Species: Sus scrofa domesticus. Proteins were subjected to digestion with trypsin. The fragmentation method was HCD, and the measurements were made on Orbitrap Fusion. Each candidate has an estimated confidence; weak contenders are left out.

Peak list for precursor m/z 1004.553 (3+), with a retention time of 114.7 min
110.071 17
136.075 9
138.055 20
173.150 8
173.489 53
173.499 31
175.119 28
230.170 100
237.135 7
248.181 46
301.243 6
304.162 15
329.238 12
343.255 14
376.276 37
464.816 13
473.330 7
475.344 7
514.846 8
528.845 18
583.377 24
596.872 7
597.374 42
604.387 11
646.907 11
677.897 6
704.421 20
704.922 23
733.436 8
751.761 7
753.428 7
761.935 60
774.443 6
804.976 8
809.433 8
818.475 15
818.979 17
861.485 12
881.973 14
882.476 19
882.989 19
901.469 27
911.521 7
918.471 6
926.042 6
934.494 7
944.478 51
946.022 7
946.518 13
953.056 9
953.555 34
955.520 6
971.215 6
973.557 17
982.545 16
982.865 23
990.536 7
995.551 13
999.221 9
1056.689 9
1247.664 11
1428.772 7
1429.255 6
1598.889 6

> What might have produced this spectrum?
#1 (tmt)-VK(tmt)LEQHVDDLEGSLEQEK(succ)K(tmt) [90%]

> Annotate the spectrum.
110.07 = Imm-H, 230.17 = whole tag, 301.24 = a1, 329.24 = b1, 376.28 = y1, 464.82 = b4 2+, 528.85 = b5 2+, 597.37 = b6 2+, 604.39 = y2, 646.91 = b7 2+, 704.42 = b8 2+, 704.92 = b8 2+ 13C, 733.44 = y3, 753.43 = b9-NH3 2+, 761.94 = b9 2+, 818.48 = b10 2+, 818.98 = b10 2+ 13C, 861.49 = y4, 946.02 = b13-H2O 2+, 946.52 = b13-NH3 2+, 990.54 = y5, 1056.69 = b5, 1247.66 = y8

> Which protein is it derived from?
Myosin-7 (MYH7, P79293), residues 1025 to 1043 (shared; other genes: 15).

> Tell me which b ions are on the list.
b1, b4, b5, b6, b7, b8, b9 and b10.